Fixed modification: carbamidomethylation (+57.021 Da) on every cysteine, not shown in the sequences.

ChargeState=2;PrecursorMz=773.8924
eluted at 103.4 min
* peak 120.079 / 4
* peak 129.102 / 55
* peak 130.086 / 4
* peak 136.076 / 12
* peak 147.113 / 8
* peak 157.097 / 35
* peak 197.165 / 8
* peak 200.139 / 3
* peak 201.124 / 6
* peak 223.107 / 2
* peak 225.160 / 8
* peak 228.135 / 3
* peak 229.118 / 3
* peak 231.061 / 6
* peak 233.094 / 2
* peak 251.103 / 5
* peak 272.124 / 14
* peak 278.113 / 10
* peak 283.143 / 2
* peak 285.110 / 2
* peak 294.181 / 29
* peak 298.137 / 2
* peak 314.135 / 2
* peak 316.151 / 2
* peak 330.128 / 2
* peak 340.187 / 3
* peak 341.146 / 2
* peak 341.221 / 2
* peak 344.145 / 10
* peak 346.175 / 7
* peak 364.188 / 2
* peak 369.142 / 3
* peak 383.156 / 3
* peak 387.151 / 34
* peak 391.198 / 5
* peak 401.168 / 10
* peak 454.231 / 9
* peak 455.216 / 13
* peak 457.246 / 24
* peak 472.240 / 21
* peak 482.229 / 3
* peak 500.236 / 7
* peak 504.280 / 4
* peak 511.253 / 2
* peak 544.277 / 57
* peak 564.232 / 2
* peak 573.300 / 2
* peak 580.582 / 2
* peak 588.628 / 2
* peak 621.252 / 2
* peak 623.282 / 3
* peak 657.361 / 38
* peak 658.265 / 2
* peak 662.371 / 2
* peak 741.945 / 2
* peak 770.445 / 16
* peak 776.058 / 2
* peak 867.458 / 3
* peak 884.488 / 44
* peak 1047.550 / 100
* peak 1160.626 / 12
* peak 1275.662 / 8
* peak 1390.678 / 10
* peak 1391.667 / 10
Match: GVDDIYNILSYFK
ID confidence: 0.99
Elemental formula: C73H107N15O22; Theoretical neutral mass: 1545.7715 Da; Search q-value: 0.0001; From protein: Alpha/beta hydrolase (PF3D7_1306200, Q8IEQ3); Position in protein: 236-248; Order not fixed by the main ion series: G1-V2
Labelled peaks:
* peak 120.079 / 4 <imm. F>
* peak 129.102 / 55 <a2>
* peak 130.086 / 4 <y1-NH3>
* peak 136.076 / 12 <imm. Y>
* peak 147.113 / 8 <y1>
* peak 157.097 / 35 <b2>
* peak 197.165 / 8 <unassigned>
* peak 200.139 / 3 <int(NI-CO)>
* peak 201.124 / 6 <int(LS)>
* peak 223.107 / 2 <int(SY-CO)>
* peak 225.160 / 8 <unassigned>
* peak 228.135 / 3 <int(NI)>
* peak 229.118 / 3 <int(DI)>
* peak 231.061 / 6 <int(DD)>
* peak 233.094 / 2 <int(SY-H2O)>
* peak 251.103 / 5 <int(SY)>
* peak 272.124 / 14 <b3>
* peak 278.113 / 10 <int(YN)>
* peak 283.143 / 2 <unassigned>
* peak 285.110 / 2 <unassigned>
* peak 294.181 / 29 <y2>
* peak 298.137 / 2 <unassigned>
* peak 314.135 / 2 <unassigned>
* peak 316.151 / 2 <unassigned>
* peak 330.128 / 2 <int(VDD)>
* peak 340.187 / 3 <unassigned>
* peak 341.146 / 2 <unassigned>
* peak 341.221 / 2 <int(NIL)>
* peak 344.145 / 10 <int(DDI)>
* peak 346.175 / 7 <int(LSY-H2O)>
* peak 364.188 / 2 <int(LSY)>
* peak 369.142 / 3 <b4-H2O>
* peak 383.156 / 3 <unassigned>
* peak 387.151 / 34 <b4>
* peak 391.198 / 5 <int(IYN)>
* peak 401.168 / 10 <unassigned>
* peak 454.231 / 9 <unassigned>
* peak 455.216 / 13 <unassigned>
* peak 457.246 / 24 <y3>
* peak 472.240 / 21 <a5>
* peak 482.229 / 3 <b5-H2O>
* peak 500.236 / 7 <b5>
* peak 504.280 / 4 <int(IYNI)>
* peak 511.253 / 2 <int(LSYF)>
* peak 544.277 / 57 <y4>
* peak 564.232 / 2 <unassigned>
* peak 573.300 / 2 <unassigned>
* peak 580.582 / 2 <unassigned>
* peak 588.628 / 2 <unassigned>
* peak 621.252 / 2 <unassigned>
* peak 623.282 / 3 <unassigned>
* peak 657.361 / 38 <y5>
* peak 658.265 / 2 <unassigned>
* peak 662.371 / 2 <unassigned>
* peak 741.945 / 2 <unassigned>
* peak 770.445 / 16 <y6>
* peak 776.058 / 2 <unassigned>
* peak 867.458 / 3 <y7-NH3>
* peak 884.488 / 44 <y7>
* peak 1047.550 / 100 <y8>
* peak 1160.626 / 12 <y9>
* peak 1275.662 / 8 <y10>
* peak 1390.678 / 10 <y11>
* peak 1391.667 / 10 <unassigned>

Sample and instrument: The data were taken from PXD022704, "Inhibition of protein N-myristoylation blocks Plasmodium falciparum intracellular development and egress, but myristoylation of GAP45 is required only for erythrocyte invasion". Source organism: Plasmodium falciparum 3D7. Sample conditions: strain: 3D7; material: schizont-stage parasites (saponin-lysed infected erythrocytes); treatment: vehicle (DMSO); time: 11 hours labelling, 34 to 45 hours post-invasion; medium: RPMI 1640 with Albumax II; extract: YnMyr-labelled proteins, neutravidin enriched. Cleavage enzyme: trypsin. Mass spectrometer: Q Exactive.